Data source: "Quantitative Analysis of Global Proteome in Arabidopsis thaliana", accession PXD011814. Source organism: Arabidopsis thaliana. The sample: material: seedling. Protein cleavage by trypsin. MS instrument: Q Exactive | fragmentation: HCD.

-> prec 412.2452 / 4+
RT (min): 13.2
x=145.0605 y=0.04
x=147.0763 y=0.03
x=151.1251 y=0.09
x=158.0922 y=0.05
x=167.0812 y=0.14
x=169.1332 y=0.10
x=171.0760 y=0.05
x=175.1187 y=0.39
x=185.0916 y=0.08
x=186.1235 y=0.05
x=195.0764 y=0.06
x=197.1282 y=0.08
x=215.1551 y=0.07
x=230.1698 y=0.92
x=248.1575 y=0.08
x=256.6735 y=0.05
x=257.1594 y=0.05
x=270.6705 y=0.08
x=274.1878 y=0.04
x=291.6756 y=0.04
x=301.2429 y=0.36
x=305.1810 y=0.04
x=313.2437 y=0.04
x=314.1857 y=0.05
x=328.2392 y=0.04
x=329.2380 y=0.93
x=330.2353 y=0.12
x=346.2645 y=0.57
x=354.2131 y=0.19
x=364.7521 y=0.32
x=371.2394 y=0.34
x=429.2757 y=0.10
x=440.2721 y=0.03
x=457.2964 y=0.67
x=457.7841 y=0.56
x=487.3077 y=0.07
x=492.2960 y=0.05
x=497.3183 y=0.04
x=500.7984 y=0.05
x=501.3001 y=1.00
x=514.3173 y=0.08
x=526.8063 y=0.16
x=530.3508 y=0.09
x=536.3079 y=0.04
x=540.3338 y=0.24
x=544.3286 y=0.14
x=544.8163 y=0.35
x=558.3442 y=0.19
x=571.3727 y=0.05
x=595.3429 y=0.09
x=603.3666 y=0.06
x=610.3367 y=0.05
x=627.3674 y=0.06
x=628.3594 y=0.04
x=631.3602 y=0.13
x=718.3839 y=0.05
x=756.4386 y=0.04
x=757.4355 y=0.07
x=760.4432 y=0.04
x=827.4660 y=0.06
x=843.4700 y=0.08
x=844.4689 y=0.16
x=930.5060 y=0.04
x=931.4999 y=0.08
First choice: [TMT6plex]-VQTSSGEK[TMT6plex]PVR (99%)
Elemental formula: C65[13C]8H126N18[15N]2O22
Error: -2.9 ppm
Matched intensity: 73%
Bond coverage: 10 of 10
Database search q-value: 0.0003
Observed mass: 1644.952 Da
Ions assigned: y(7)(2+) at 501.3001 | b(1) at 329.2380 | intact tag at 230.1698 | b(2) at 457.2964 | y(6)(2+) at 457.7841 | y(1) at 175.1187 | a(1) at 301.2429 | y(8)(2+) at 544.8163 | y(3) at 371.2394 | y(4)(2+) at 364.7521 | b(3)-H2O at 540.3338 | y(3)-NH3 at 354.2131 | b(3) at 558.3442 | int. GEK[TMT6plex] at 544.3286 | int. SGEK[TMT6plex] at 631.3602 | int. PV-CO at 169.1332 | y(5)(2+) at 429.2757 | y(9)(2+) at 595.3429 | a(3) at 530.3508 | int. PV at 197.1282 | int. EK[TMT6plex] at 487.3077 | b(4)-H2O at 627.3674 | y(1)-NH3 at 158.0922 | y(7)-H2O(2+) at 492.2960 | y(3)(2+) at 186.1235 | y(2)-NH3 at 257.1594 | y(2) at 274.1878 | int. SG at 145.0605 | y(8)-NH3(2+) at 536.3079 | b(2)-NH3 at 440.2721